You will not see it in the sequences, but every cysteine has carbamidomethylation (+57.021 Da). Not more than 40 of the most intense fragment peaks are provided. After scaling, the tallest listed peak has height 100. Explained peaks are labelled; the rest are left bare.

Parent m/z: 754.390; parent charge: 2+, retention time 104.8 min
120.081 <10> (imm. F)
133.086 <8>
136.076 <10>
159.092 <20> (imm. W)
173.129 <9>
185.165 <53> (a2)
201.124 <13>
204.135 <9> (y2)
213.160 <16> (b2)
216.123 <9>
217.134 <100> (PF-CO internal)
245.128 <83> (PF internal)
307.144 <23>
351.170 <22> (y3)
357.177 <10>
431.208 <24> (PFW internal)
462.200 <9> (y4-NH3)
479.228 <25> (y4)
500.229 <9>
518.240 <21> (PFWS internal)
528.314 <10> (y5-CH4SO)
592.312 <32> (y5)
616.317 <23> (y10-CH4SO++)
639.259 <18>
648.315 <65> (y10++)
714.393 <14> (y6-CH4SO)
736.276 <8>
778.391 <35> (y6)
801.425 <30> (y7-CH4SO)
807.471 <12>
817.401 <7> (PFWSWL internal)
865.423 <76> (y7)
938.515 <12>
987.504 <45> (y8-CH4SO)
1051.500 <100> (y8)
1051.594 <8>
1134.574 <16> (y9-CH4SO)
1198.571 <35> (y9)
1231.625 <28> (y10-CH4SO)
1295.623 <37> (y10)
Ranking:
1. LVPFWSWLQM[Oxidation]GK (confident)
Molecular formula: C74H106N16O16S; Monoisotopic mass: 1506.7693 Da; Bond coverage: 9 of 11; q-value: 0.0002; From protein: Dolichyl-phosphate beta-glucosyltransferase (Alg5, Q9DB25); Location: 290-301; Order not fixed by the main ion series: L1-V2, G11-K12

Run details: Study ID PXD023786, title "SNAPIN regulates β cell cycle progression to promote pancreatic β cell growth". Sample origin: Mus musculus. Sample details: strain: Min6; material: pancreatic beta cell line cells; treatment: anti-Flag pull-down; extract: Flag immunoprecipitation eluate. Digested with trypsin. Instrument: Orbitrap Fusion Lumos; fragmentation: HCD.